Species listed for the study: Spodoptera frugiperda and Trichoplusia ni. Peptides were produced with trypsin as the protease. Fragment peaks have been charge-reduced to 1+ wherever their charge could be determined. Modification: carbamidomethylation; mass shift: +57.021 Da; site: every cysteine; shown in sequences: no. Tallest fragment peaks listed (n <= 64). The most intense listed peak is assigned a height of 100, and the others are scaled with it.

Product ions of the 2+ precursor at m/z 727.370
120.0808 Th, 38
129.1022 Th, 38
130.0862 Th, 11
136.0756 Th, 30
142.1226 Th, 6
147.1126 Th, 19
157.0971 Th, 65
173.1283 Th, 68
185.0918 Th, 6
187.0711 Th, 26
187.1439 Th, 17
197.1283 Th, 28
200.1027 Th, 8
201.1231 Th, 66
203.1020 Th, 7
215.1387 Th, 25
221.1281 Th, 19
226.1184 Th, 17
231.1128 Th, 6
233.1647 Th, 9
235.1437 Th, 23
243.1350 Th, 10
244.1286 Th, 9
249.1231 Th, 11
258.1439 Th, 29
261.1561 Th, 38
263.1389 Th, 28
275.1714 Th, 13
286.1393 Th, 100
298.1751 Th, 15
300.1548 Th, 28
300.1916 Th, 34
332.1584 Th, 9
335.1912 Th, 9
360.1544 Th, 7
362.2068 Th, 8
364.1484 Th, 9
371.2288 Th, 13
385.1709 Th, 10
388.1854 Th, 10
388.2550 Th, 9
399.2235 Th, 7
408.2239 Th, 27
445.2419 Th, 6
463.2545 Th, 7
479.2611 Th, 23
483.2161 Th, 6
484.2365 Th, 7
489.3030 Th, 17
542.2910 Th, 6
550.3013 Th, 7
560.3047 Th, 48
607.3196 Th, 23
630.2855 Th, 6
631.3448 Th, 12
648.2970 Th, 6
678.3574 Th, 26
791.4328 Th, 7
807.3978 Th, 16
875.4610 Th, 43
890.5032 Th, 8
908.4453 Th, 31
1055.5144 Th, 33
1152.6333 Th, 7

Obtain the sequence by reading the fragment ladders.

Precursor at m/z 727.370 and 2+, hence neutral mass 1452.725 Da.

In the y series, reading runs from the C-terminus and begins at water plus a proton (19.018):
y1 147.1126: +128.0948 = K
y2 261.1561: +114.0435 = N
y3 408.2239: +147.0678 = F
y4 479.2611: +71.0372 = A
y5 550.3013: +71.0402 = A
y6 607.3196: +57.0183 = G
y7 678.3574: +71.0378 = A
y8 807.3978: +129.0404 = E
y9 908.4453: +101.0475 = T
y10 1055.5144: +147.0691 = F
MH+ minus the last y ion: 398.22 = a gap, not read here

Reading the b ions from the N-terminus, with a proton (1.007) as the start:
b 157.0971: +156.0898 = a mass that would fit R, or G + V
b 286.1393: +129.0422 = E
b 399.2235: +113.0842 = L/I

Reading, N- to C-terminus: (156.0898 Da)ELFTEAGAAFNK (unresolved stretches are given as masses). L stands for leucine or isoleucine, which have the same mass.

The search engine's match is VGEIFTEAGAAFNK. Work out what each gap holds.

156.0898 Da is VG, whose residues add up to 156.090.
Peptide mass: 1452.725 Da (calculated).

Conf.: near certain
Annotation: {"147.11": "y1", "261.16": "y2", "408.22": "y3", "479.26": "y4", "550.30": "y5", "607.32": "y6", "678.36": "y7", "807.40": "y8", "908.45": "y9", "1055.51": "y10", "157.10": "b2", "286.14": "b3", "399.22": "b4", "130.09": "y1-NH3", "244.13": "y2-NH3", "129.10": "a2", "258.14": "a3", "371.23": "a4", "187.07": "int. GE", "200.10": "int. AGA", "215.14": "int. EI-CO", "221.13": "int. FT-CO", "231.11": "int. FT-H2O", "243.14": "int. EI", "249.12": "int. FT", "300.15": "int. GEI", "362.21": "int. IFT", "120.08": "immonium F"}